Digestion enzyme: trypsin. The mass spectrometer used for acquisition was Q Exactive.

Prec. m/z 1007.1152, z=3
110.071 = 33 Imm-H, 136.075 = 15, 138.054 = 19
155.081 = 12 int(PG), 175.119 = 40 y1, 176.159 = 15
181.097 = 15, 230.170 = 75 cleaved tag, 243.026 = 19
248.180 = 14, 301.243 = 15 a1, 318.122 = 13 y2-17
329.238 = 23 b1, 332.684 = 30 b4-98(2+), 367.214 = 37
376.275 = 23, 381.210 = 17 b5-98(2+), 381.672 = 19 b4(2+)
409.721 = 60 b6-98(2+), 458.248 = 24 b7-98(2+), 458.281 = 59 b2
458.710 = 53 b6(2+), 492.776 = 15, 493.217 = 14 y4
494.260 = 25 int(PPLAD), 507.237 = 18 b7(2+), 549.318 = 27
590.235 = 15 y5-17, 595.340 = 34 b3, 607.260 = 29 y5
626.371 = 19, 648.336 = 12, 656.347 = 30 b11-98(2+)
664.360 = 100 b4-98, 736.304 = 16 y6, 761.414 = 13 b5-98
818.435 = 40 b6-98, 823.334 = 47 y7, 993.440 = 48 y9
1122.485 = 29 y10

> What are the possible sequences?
{"[TMT6plex]-VEHS[Phospho]PGPPLADAEC[Carbamidomethyl]QEGLSENSAC[Carbamidomethyl]R": 0.90}

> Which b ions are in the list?
b1, b2, b3, b4, b6 and b7.

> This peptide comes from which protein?
GON-4-like protein (GON4L, Q3T8J9), residues 1265 to 1289.